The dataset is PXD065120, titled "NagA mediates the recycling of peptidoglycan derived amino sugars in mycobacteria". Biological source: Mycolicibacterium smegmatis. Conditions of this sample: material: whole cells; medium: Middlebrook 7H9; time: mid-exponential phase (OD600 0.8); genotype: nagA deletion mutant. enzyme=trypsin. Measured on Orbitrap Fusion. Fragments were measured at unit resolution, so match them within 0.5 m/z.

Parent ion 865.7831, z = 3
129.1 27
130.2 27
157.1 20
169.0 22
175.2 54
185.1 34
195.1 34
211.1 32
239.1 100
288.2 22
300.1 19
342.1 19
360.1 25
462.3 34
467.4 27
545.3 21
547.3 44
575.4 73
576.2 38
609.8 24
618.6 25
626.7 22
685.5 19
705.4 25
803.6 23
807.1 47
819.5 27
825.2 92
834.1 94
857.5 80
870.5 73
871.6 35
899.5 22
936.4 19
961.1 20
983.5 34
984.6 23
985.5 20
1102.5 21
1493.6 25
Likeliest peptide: RAPHLPFDATM[Oxidation]TEELGQNALVIR, probability 90%
Modifications: oxidation on M11; Elemental formula: C113H183N33O35S; Monoisotopic mass: 2594.3275 Da; Precursor error: -0.0 ppm; Share of listed intensity explained: 38%; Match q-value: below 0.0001; From protein: Glucose-6-phosphate 1-dehydrogenase (zwf, I7G198); Position in protein: 383-405; Precursor neutral mass: 2594.327 Da
Peak identities:
  129.1 a1
  157.1 y1-18
  175.2 y1
  211.1 b2-17
  288.2 y2
  462.3 b4
  575.4 b5
  618.6 b11-18^2
  685.5 y6
  807.1 b14^2
  819.5 b7
  870.5 y8
  871.6 y8 isotope
  983.5 y9
  984.6 y9 isotope